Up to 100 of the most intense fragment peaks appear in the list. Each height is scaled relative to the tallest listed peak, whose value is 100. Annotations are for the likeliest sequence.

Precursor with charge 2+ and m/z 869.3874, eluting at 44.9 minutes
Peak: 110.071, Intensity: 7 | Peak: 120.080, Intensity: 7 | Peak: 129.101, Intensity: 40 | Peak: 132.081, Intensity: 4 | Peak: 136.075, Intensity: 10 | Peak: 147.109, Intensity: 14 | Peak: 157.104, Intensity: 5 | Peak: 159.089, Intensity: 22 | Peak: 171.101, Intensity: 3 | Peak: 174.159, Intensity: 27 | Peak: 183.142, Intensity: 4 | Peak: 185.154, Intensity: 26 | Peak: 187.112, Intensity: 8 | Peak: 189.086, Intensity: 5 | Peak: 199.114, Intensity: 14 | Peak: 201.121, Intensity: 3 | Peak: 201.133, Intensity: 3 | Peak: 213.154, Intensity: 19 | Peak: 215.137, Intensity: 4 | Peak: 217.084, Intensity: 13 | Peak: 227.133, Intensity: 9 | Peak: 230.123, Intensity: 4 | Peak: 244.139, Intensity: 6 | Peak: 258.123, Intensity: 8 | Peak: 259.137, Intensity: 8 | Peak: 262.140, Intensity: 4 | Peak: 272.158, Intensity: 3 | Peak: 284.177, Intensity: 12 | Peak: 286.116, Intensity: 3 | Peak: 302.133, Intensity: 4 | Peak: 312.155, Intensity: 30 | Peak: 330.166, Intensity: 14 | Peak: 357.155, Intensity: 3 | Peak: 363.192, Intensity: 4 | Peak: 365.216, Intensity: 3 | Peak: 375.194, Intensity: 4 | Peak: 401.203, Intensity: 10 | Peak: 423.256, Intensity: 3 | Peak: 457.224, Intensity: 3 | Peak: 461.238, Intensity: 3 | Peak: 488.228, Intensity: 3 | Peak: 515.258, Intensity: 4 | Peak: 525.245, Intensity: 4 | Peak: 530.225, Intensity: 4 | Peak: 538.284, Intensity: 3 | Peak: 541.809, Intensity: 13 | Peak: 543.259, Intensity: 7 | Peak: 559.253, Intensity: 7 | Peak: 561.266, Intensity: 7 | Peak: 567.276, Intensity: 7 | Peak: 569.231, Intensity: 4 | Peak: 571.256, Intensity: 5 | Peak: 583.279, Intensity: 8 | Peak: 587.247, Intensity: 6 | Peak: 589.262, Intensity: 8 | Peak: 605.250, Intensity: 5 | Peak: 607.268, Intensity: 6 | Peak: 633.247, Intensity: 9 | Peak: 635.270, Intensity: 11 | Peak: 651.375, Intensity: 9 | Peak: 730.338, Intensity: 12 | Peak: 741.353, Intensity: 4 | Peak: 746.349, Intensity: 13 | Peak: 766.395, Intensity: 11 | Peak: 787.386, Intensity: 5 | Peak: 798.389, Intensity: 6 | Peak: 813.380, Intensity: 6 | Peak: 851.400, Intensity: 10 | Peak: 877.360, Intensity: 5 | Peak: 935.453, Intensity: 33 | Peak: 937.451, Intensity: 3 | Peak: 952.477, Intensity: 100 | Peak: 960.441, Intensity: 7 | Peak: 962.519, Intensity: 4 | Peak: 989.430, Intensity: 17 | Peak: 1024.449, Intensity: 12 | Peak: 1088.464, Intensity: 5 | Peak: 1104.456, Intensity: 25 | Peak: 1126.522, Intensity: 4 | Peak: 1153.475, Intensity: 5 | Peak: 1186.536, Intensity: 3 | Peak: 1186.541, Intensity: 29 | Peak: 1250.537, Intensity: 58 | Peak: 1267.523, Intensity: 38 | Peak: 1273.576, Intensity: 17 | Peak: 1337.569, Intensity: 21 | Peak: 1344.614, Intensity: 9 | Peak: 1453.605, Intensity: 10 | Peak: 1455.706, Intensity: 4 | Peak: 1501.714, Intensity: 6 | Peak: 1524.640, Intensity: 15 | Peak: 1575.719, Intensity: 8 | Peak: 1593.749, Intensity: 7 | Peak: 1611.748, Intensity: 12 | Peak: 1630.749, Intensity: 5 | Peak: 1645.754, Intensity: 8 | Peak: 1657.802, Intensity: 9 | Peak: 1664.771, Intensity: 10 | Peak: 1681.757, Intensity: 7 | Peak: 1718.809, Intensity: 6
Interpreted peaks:
365.216: y3 +FAK
567.276: y5 +SD
730.338: y6 +Y
877.360: y7 +M[+15.9949]
1024.449: y8 +F
1153.475: y9 +E
1250.537: y10 +P
1337.569: y11 +S
217.084: b2 +DT
330.166: b3 +L
401.203: b4 +A
488.228: b5 +S
129.101: y1-H2O
201.121: y2-NH3
813.380: y7-CH4SO
960.441: y8-CH4SO
1186.541: y10-CH4SO
1273.576: y11-CH4SO
1344.614: y12-CH4SO
312.155: b3-H2O
189.086: a2
272.158: internal LAS
120.080: imm. F
136.075: imm. Y
Likeliest peptide: DTLASPEFM[+15.9949]YSDFAK
Estimated probability: 0.99
Other contenders: -
Molecular formula: C78H112N16O27S
Precursor error: -0.1 ppm
Cleavages seen: 10 of 14
Measured neutral mass: 1736.760 Da

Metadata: The digesting enzyme was trypsin.